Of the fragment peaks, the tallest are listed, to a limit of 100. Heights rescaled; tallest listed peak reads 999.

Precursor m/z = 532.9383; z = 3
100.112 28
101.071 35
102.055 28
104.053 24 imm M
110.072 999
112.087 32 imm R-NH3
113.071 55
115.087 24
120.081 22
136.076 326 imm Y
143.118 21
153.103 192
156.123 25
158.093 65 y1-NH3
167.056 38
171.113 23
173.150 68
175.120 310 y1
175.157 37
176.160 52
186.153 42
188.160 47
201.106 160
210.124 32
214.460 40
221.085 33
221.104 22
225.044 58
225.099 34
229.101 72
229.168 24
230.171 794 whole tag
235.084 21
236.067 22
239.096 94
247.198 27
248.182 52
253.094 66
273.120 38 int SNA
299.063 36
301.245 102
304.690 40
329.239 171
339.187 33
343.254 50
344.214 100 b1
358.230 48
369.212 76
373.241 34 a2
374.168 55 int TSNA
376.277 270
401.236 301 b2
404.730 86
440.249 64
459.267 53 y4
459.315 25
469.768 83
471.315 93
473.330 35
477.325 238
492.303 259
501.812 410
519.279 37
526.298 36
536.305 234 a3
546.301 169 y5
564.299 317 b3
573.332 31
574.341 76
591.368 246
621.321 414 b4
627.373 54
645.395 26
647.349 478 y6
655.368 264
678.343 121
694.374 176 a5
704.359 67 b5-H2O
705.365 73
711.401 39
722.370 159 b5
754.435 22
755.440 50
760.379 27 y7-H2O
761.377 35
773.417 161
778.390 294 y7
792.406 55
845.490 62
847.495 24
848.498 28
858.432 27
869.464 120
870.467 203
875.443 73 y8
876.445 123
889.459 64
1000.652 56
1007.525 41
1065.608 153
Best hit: (tmt)-NGYGTPMTSNAVR [secure]
Molecular formula: C64[13C]4H110N19[15N]O22S
Calculated mass: 1595.7929 Da
Share of listed intensity explained: 40%
Bond coverage: 10 of 12
Residues the ladder does not order: N10-V12

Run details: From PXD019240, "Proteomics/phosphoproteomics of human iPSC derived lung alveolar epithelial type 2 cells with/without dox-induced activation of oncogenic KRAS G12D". The analysed material came from Homo sapiens. Experimental condition: strain: iPSC line with NKX2-1 GFP and SFTPC tdTomato reporters; material: iPSC-derived alveolar epithelial type 2 cells; genotype: doxycycline-inducible KRAS G12D in AAVS1; extract: whole proteome; tmt mix: doxycycline vs vehicle. Protease used: trypsin. The measurements were made on Q Exactive HF-X. Peaks come from MaxQuant's processed lists, in which most multiply charged fragments are given as 1+.